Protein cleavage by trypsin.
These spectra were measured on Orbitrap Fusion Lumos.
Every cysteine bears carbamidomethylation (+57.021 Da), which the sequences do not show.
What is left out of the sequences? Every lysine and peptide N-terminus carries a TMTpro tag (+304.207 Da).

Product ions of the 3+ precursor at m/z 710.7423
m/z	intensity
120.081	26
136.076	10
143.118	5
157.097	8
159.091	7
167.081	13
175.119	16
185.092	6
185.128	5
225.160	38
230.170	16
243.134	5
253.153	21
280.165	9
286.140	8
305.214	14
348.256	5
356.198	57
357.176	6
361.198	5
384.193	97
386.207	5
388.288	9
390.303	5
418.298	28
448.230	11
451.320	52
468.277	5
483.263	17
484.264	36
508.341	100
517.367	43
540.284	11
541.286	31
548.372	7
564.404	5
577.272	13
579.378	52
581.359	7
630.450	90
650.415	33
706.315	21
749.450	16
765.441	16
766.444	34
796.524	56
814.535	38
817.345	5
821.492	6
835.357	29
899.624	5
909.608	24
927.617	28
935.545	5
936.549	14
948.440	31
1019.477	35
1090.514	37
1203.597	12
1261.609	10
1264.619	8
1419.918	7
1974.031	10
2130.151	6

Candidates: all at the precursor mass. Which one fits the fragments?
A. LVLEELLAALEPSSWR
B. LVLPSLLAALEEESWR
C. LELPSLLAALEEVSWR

Best fit: B
b and y ions matched to peaks: 6 for A, 15 for B and 4 for C.

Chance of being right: 99%
Fragment annotation:
159.091  immonium W
175.119  y1
305.214  whole tag
361.198  y2
390.303  a1
418.298  b1
448.230  y3
517.367  b2
577.272  y4
630.450  b3
706.315  y5
796.524  b5-H2O
814.535  b5
817.345  y6-H2O
835.357  y6
899.624  a6
909.608  b6-H2O
927.617  b6
948.440  y7
1019.477  y8
1090.514  y9
1203.597  y10